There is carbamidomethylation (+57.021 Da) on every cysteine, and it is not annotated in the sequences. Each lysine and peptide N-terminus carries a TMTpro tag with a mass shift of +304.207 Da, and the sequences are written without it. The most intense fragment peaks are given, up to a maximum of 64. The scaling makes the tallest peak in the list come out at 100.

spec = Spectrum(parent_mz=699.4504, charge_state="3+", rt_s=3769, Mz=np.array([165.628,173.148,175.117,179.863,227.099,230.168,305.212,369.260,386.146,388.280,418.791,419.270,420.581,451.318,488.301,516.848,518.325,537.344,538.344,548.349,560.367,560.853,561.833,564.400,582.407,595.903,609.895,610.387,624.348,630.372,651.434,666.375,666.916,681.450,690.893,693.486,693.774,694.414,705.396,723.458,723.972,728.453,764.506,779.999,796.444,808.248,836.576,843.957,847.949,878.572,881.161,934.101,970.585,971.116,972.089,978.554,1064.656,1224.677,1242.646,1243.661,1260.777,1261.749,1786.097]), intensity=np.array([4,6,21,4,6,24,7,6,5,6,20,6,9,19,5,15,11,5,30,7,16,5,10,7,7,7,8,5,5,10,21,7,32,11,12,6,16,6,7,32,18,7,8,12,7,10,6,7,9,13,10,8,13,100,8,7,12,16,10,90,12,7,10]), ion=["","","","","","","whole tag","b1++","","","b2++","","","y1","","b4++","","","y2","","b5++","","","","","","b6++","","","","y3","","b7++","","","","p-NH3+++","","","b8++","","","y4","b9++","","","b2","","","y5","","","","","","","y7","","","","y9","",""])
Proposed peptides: {"KVPVSVNLLSK": "firm, 99%"}
PTMs: only the fixed ones
Chemical formula: C78[13C]21H173N17[15N]6O24
Theoretical neutral mass: 2095.3550 Da
Precursor error: -12.2 ppm
Share of listed intensity explained: 34%
Bonds covered: 9 of 10
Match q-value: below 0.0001
Source protein: Ribosomal L1 domain-containing protein 1 (RSL1D1, O76021)
Residues: 178-188
Order not shown by the fragments: P3-V4

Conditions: Species listed for the study: Homo sapiens and Bos taurus. Tryptic digests labelled with TMTpro, quenched/treated with Tris, hydroxylamine or methylamine (or methanol, ammonium hydroxide for protein mix, 3 h); channels pooled and phosphopeptides enriched with magnetic Zr IMAC beads; LC-MS/MS on Orbitrap Ascend. Sample conditions: strain: Expi293; material: cell line tryptic peptides; treatment: Tris quench. Enzymatic digestion was performed using trypsin. Instrument used: Orbitrap Ascend. Fragmentation used: HCD.